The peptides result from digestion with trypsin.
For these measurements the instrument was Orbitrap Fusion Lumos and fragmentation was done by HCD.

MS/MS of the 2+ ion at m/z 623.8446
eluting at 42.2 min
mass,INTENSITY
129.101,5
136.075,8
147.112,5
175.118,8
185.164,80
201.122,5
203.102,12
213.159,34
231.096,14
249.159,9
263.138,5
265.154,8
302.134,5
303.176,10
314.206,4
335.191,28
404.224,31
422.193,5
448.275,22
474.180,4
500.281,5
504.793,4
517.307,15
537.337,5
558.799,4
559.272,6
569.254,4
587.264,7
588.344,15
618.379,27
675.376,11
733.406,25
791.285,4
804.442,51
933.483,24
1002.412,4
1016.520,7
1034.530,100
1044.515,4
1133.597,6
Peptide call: LVTEADGIISTK (99%)
Formula: C54H95N13O20 | Precursor mass error: -5.6 ppm | Share of listed intensity explained: 72% | Order not fixed by the main ion series: G7-I8, S10-T11
Fragment assignments: 129.101: y1-H2O, 147.112: y1, 185.164: a2, 201.122: internal VT, 203.102: internal TE-CO, 213.159: b2, 231.096: internal TE, 302.134: internal TEA, 314.206: b3, 335.191: y3, 448.275: y4, 618.379: y6, 733.406: y7, 804.442: y8, 933.483: y9, 1016.520: y10-H2O, 1034.530: y10, 1133.597: y11